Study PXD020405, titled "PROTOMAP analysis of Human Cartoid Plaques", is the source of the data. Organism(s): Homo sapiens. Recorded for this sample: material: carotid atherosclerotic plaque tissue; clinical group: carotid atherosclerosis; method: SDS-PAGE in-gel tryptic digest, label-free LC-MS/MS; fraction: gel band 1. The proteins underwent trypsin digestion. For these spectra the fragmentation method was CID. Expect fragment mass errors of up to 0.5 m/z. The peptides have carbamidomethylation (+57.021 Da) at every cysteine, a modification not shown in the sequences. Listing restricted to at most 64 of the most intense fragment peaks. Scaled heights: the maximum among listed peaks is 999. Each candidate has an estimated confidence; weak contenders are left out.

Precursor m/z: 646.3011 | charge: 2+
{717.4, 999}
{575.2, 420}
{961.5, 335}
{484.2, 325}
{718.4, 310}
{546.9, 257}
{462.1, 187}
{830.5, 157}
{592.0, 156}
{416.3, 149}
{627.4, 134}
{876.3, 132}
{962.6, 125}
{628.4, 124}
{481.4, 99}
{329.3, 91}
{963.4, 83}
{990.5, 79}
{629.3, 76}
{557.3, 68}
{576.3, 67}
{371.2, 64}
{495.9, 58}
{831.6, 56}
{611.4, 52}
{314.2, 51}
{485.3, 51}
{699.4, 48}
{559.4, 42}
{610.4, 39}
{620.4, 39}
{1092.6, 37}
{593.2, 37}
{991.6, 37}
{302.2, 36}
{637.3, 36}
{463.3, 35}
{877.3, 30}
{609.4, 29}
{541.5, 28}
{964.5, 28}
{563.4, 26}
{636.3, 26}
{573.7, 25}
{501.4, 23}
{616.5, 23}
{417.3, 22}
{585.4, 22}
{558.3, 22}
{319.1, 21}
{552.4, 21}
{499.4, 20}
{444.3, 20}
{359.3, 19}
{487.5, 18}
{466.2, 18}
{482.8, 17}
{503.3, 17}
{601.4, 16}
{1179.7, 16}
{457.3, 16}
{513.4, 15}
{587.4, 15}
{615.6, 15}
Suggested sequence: (fo)-CLCLPGFSGPR (confidence 0.90)
PTMs: formylation on the N-terminus; Elemental formula: C55H86N16O16S2; Calculated monoisotopic mass: 1290.5849 Da; Precursor mass error: +2.1 ppm; Intensity explained: 57%; Bonds covered: 8 of 10; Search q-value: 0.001; Protein: Basement membrane-specific heparan sulfate proteoglycan core protein (HSPG2, P98160); Protein positions: 4164-4174; Species: Homo sapiens
Interpreted peaks: 329.3 is y3, 416.3 is y4, 563.4 is y5, 620.4 is y6, 717.4 is y7, 830.5 is y8, 990.5 is y9, 495.9 is y9(2+), 552.4 is y10(2+), 302.2 is b2, 462.1 is b3, 575.2 is b4, 876.3 is b7, 963.4 is b8, 699.4 is y7-H2O, 557.3 is b4-H2O, 417.3 is y4+i, 463.3 is b3+i, 558.3 is b4-H2O+i, 576.3 is b4+i, 718.4 is y7+i, 831.6 is y8+i, 877.3 is b7+i, 964.5 is b8+i, 991.6 is y9+i